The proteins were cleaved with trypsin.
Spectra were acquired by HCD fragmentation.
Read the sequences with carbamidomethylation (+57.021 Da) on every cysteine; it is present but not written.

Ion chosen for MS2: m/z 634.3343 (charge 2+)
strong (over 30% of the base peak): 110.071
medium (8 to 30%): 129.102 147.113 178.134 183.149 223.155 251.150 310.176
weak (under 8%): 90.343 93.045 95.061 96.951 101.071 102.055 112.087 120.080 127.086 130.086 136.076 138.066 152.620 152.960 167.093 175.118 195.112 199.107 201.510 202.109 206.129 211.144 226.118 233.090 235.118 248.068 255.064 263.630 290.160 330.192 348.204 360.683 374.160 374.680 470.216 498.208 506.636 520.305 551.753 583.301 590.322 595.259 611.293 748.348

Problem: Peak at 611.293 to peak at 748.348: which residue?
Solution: The step is 137.055; histidine (H) has residue mass 137.059 and matches it.

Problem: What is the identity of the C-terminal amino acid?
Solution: Lysine, written K.

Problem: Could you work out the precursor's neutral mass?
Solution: 1266.654 Da, the result of (m/z minus 1.00728) times 2.

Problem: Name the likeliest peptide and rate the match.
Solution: HLSCLHPIYK
Confidence in the match: near certain, 98%
Other candidates: none in contention

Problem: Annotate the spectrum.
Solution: 110.071 -> immonium H, 223.155 -> a2, 251.150 -> b2, 183.149 -> internal PI-CO, 129.102 -> y1-H2O, 310.176 -> y2, 147.113 -> y1, 211.144 -> internal PI, 136.076 -> immonium Y, 520.305 -> y4, 611.293 -> b5, 498.208 -> b4, 748.348 -> b6, 130.086 -> y1-NH3, 583.301 -> a5, 470.216 -> a4, 374.680 -> b6 2+, 235.118 -> internal HP, 248.068 -> internal SC, 348.204 -> internal LHP